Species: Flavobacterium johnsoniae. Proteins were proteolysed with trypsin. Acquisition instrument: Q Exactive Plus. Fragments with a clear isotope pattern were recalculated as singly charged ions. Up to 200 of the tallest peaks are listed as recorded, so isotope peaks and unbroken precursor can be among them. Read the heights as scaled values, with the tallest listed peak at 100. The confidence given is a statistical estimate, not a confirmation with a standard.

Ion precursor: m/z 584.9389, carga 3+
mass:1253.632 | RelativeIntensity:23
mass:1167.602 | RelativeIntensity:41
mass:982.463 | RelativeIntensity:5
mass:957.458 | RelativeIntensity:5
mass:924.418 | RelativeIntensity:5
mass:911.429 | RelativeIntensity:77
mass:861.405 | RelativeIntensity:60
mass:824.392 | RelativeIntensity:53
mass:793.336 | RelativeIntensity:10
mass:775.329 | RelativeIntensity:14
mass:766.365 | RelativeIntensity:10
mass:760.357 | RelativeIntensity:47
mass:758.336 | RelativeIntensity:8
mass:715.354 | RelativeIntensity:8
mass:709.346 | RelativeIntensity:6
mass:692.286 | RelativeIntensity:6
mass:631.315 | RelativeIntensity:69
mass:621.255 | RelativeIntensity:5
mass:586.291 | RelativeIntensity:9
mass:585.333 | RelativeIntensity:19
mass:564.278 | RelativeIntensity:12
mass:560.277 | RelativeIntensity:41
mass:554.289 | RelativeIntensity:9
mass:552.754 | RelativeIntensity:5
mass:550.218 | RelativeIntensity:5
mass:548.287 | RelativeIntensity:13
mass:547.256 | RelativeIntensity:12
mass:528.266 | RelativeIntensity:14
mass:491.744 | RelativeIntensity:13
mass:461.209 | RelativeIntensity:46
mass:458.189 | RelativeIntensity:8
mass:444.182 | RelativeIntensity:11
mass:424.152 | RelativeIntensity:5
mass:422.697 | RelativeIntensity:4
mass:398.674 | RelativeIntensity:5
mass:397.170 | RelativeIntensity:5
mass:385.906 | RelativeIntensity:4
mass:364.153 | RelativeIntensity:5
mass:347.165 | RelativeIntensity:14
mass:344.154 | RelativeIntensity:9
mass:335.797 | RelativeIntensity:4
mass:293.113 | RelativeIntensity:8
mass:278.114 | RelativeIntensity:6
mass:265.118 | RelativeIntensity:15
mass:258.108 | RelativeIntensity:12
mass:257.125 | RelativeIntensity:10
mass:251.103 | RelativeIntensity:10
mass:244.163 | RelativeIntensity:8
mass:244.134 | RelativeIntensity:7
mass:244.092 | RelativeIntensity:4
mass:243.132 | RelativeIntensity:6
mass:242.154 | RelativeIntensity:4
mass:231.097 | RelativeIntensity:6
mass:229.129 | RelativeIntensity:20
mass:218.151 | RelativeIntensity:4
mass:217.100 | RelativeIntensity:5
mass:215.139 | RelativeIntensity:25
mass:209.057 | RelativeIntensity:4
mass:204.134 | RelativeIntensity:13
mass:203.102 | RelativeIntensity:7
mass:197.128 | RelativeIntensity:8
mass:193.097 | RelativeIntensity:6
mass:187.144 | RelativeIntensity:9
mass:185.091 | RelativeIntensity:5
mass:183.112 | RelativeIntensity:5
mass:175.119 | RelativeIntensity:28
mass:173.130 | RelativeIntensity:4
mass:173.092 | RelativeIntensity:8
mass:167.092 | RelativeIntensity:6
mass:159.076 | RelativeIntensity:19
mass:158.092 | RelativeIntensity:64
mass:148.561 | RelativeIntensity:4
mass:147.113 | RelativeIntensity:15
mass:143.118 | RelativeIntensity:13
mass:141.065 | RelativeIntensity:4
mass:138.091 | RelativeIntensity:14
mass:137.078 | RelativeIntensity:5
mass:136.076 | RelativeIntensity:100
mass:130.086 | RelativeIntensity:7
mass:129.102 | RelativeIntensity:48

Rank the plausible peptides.
YEAE[+57.0215]AATVTEAVNGDR, probability 85%

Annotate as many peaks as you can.
136.08: imm(Y)
137.08: imm(Y) 13C
158.09: y1-NH3
173.09: internal-AT
175.12: y1
203.10: internal-TE-CO
231.10: internal-TE
258.11: internal-AE[+57.0215]
265.12: a2
293.11: b2
347.17: y3
364.15: b3
422.70: y8-NH3++
444.18: y4-NH3
458.19: internal-EAE[+57.0215]A
461.21: y4
550.22: b4
560.28: y5
621.26: b5
631.32: y6
692.29: b6
760.36: y7
775.33: b7-H2O
793.34: b7
861.41: y8

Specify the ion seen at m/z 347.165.
Identity of m/z 347.165: y3 - the last 3 residues (GDR), charge 1+.